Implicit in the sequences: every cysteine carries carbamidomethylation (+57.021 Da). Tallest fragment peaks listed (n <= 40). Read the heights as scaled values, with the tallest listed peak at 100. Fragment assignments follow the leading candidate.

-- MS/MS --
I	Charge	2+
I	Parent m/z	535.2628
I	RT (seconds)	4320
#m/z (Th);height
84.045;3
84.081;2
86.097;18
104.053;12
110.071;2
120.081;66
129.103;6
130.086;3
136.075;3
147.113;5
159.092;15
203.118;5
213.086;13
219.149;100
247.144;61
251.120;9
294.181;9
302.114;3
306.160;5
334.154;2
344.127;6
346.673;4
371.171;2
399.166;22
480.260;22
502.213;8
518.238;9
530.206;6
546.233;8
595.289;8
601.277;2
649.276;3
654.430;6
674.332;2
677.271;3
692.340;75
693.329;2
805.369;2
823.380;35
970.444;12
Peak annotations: 219.149 a2+, 692.340 y5+, 120.081 F immonium, 247.144 b2+, 823.380 y6+, 480.260 y3+, 399.166 PDW internal, 159.092 W immonium, 213.086 PD internal, 104.053 M immonium, 970.444 y7+, 294.181 y2+, 546.233 PDWF internal, 595.289 y4+, 530.206 MPDW internal, 344.127 MPD internal, 129.103 y1-H2O+, 147.113 y1+, 306.160 WF-CO internal, 346.673 y5++, 302.114 DW internal, 130.086 y1-NH3+, 805.369 y6-H2O+, 334.154 WF internal, 84.081 K-NH3 immonium, 674.332 y5-H2O+
Sequence: VFMPDWFK
How sure: confident
PTMs: none; Matched intensity: 87%; Bonds covered: 7 of 7; Taxon: Sordaria macrospora; Order not fixed by the main ion series: none

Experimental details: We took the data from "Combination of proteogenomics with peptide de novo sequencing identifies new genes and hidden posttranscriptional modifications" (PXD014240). Sample from Sordaria macrospora. Sample details: strain: R19027 (wild type); genotype: wild type; genome: PRJNA391581; material: mycelium; time: 7 days; medium: BMM liquid medium; method: trypsin digestion, pH 8. The protein sample was treated with trypsin for digestion.